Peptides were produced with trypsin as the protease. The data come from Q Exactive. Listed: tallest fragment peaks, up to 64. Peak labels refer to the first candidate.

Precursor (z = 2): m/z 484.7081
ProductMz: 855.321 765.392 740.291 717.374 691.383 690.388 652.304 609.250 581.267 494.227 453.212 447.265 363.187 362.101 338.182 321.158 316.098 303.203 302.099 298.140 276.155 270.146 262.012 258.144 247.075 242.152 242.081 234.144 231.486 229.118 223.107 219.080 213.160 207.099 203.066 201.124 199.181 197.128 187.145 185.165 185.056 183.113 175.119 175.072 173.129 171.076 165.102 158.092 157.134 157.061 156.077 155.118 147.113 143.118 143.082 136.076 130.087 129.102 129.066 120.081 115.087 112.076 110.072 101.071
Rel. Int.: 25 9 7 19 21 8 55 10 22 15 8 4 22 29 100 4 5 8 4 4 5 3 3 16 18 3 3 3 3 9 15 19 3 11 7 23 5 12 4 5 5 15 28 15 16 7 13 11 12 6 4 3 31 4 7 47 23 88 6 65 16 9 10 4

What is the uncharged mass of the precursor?
Using (m/z − 1.00728) × 2, the mass is 967.402 Da.

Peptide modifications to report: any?
None.

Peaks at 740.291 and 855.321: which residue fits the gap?
Observed 115.030, residue mass 115.027, matched to aspartate (D).

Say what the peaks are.
147.113: y1 +K, 276.155: y2 +E, 363.187: y3 +S, 494.227: y4 +M, 609.250: y5 +D, 740.291: y6 +M, 855.321: y7 +D, 229.118: b2 +ID, 129.102: y1-H2O, 130.087: y1-NH3, 258.144: y2-H2O, 201.124: a2

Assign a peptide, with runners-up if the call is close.
IDMDMSEK
ID confidence: 99%
Competing matches: nothing close

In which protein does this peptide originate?
Flagellar M-ring protein (fliF, A0A0B7GQF1, Treponema phagedenis), residues 276 to 283 (not unique: other genes encoding it, 1).

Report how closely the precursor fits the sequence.
m/z calculated: 484.7068. Resulting error: +2.7 ppm.

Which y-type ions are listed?
y1, y2, y3, y4, y5, y6 and y7.

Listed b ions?
b2.